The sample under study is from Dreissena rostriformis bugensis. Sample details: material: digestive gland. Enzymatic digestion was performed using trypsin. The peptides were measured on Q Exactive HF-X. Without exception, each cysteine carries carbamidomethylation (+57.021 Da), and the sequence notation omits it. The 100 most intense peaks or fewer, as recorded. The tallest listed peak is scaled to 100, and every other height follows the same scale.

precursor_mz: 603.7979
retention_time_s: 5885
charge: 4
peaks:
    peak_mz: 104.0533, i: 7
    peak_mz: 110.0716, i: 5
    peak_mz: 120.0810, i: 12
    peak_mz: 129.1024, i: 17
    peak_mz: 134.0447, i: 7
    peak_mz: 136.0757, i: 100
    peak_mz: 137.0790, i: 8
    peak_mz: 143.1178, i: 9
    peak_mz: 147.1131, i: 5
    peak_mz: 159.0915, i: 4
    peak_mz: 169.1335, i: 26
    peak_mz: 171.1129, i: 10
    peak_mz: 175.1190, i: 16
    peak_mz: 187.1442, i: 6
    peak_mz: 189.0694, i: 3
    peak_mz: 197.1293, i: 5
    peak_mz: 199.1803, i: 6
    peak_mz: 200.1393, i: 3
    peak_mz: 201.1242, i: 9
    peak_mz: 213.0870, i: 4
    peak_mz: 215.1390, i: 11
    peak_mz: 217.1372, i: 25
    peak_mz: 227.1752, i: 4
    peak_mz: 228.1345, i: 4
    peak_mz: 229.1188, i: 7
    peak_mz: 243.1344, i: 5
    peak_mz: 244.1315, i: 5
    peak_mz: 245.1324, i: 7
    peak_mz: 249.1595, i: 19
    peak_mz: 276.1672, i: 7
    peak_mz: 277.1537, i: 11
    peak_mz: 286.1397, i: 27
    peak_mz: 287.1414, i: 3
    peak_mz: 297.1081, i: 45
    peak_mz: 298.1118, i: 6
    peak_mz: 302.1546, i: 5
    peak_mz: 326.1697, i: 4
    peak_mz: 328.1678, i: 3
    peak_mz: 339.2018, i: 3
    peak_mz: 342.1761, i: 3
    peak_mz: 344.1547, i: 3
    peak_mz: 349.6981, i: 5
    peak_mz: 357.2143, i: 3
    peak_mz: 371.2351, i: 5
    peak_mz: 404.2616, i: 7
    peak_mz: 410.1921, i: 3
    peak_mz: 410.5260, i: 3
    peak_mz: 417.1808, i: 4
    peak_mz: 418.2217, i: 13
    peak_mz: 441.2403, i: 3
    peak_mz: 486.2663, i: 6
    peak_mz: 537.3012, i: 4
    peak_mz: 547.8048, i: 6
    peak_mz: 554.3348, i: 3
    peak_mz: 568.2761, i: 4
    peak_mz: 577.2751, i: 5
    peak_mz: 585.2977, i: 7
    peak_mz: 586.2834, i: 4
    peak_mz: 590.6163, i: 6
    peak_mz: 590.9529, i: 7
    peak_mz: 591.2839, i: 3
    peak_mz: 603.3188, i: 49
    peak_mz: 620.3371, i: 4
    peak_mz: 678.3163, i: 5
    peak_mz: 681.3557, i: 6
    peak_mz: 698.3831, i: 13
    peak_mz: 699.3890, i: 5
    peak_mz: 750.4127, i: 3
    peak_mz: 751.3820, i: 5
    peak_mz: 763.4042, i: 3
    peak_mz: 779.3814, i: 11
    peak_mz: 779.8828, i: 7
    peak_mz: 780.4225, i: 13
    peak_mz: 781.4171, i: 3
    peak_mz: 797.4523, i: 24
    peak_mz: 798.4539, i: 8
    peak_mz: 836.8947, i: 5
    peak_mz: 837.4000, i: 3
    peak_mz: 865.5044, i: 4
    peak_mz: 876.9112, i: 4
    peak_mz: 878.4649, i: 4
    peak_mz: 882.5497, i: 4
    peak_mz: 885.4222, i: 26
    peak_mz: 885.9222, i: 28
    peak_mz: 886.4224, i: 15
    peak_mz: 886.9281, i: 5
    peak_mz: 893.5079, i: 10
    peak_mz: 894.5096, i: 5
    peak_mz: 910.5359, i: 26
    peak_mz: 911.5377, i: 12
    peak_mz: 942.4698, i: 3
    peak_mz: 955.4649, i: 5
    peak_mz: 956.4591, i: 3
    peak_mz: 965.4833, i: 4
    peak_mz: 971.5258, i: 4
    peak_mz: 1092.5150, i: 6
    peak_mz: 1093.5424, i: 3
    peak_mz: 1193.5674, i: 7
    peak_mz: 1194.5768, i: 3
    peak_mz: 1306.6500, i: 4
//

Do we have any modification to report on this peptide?
No.

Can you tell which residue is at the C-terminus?
R, that is, arginine.

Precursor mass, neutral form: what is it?
Using (m/z − 1.00728) × 4, the mass is 2411.162 Da.

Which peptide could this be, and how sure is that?
  IMGLDLPDGGHLTHGFMTDTKR: almost certain

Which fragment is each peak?
175.12 → y1
404.26 → y3
620.34 → y5
751.38 → y6
955.46 → y8
1092.52 → y9
1193.57 → y10
1306.65 → y11
779.38 → y14++
836.89 → y15++
885.42 → y16++
590.62 → y16+++
245.13 → b2
302.15 → b3
876.91 → y16-NH3++
217.14 → a2
286.14 → GLD internal
326.17 → DLP internal
417.18 → MGLD internal
577.28 → PDGGHL internal
104.05 → Imm-M
110.07 → Imm-H
120.08 → Imm-F
287.14 → GLD internal isotope
590.95 → y16+++ isotope
591.28 → y16+++ 2nd isotope
779.88 → y14++ isotope
837.40 → y15++ isotope
885.92 → y16++ isotope
886.42 → y16++ 2nd isotope
886.93 → y16++ 3rd isotope
1194.58 → y10 isotope